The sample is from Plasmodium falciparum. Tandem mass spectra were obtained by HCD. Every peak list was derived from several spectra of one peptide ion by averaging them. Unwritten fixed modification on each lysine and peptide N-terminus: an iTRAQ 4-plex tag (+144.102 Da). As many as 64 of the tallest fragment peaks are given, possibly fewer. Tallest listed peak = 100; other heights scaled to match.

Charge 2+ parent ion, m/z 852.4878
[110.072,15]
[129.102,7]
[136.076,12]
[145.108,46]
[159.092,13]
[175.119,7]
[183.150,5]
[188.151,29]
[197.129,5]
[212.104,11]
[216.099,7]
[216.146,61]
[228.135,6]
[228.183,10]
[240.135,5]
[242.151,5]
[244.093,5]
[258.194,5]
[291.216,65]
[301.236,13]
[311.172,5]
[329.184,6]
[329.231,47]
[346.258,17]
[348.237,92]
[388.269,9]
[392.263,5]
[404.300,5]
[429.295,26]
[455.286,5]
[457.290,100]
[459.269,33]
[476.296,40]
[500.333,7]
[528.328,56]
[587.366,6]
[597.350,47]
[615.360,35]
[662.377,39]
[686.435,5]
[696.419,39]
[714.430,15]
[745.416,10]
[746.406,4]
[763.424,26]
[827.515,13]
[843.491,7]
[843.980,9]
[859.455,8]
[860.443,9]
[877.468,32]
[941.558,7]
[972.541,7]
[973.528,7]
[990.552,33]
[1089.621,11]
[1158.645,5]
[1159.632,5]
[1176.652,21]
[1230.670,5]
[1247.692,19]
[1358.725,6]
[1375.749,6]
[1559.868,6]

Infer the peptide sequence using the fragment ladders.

Precursor neutral mass is 1702.961 Da (m/z 852.4878, charge state 2+).

y series, read from the C-terminus, starting from water plus a proton (19.018):
y1 291.216: +272.198 = K(+144.10)
y2 348.237: +57.021 = G
y3 476.296: +128.059 = Q
y4 662.377: +186.081 = W
y5 763.424: +101.047 = T
y6 877.468: +114.044 = N
y7 990.552: +113.084 = L/I
y8 1089.621: +99.069 = V
y9 1176.652: +87.031 = S
y10 1247.692: +71.040 = A
y11 1375.749: +128.057 = Q
Intact peptide (MH+) less the final y ion: 328.22 = possibly A + L/I, after taking off the terminal +144.10

b ladder as read from the N-terminus, with a proton (1.007) as the base:
b1 216.146: +215.139 = A with the terminal +144.10
b2 329.231: +113.085 = L/I
b3 457.290: +128.059 = Q
b4 528.328: +71.038 = A
b5 615.360: +87.032 = S
b6 714.430: +99.070 = V
b7 827.515: +113.085 = L/I
b8 941.558: +114.043 = N

The matched peptide reads ALQASVLNTWQGK and has a calculated mass of 1702.961 Da. These steps cannot tell L from I.

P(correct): 99%
Assignments: 291.216 [y1 +K]; 348.237 [y2 +G]; 476.296 [y3 +Q]; 662.377 [y4 +W]; 763.424 [y5 +T]; 877.468 [y6 +N]; 990.552 [y7 +L]; 1089.621 [y8 +V]; 1176.652 [y9 +S]; 1247.692 [y10 +A]; 1375.749 [y11 +Q]; 216.146 [b1 +A]; 329.231 [b2 +L]; 457.290 [b3 +Q]; 528.328 [b4 +A]; 615.360 [b5 +S]; 714.430 [b6 +V]; 827.515 [b7 +L]; 941.558 [b8 +N]; 459.269 [y3-NH3]; 745.416 [y5-H2O]; 859.455 [y6-H2O]; 860.443 [y6-NH3]; 972.541 [y7-H2O]; 973.528 [y7-NH3]; 1158.645 [y9-H2O]; 1159.632 [y9-NH3]; 1230.670 [y10-NH3]; 1358.725 [y11-NH3]; 597.350 [b5-H2O]; 696.419 [b6-H2O]; 188.151 [a1]; 301.236 [a2]; 429.295 [a3]; 500.333 [a4]; 587.366 [a5]; 686.435 [a6]; 843.491 [p-H2O++]; 843.980 [p-NH3++]; 216.099 [int. NT]; 228.135 [int. LN]; 242.151 [int. LQ]; 311.172 [int. LNT-H2O]; 329.184 [int. LNT]; 159.092 [immonium W]; 145.108 [tag ion]